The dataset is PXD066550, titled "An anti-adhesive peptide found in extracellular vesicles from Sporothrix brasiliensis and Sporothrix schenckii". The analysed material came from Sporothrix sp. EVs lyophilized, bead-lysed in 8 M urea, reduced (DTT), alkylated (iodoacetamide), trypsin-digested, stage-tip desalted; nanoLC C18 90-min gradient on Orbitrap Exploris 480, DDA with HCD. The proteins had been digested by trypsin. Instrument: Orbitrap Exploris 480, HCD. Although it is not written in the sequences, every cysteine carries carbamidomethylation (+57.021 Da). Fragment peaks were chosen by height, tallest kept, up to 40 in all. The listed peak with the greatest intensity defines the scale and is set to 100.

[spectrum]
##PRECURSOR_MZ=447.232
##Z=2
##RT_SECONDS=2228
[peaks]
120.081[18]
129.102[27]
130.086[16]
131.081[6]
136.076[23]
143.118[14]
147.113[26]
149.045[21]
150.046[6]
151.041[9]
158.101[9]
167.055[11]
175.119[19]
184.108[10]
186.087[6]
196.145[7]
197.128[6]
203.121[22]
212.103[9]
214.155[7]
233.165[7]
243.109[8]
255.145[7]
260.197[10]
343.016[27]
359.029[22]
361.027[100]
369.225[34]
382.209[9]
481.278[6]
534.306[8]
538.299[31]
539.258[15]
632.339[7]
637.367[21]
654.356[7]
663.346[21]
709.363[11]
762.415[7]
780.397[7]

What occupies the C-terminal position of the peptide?
R, that is, arginine.

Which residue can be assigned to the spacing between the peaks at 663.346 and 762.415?
Difference 99.069, in line with valine (V) (residue mass 99.068).

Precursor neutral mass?
892.449 Da, which is the difference m/z − 1.00728 multiplied by 2.

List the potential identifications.
MVEVYPR
Confidence: confident

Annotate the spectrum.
[(175.119, "y1"), (534.306, "y4"), (663.346, "y5"), (762.415, "y6"), (255.145, "y2-NH3"), (203.121, "a2"), (136.076, "Imm-Y")]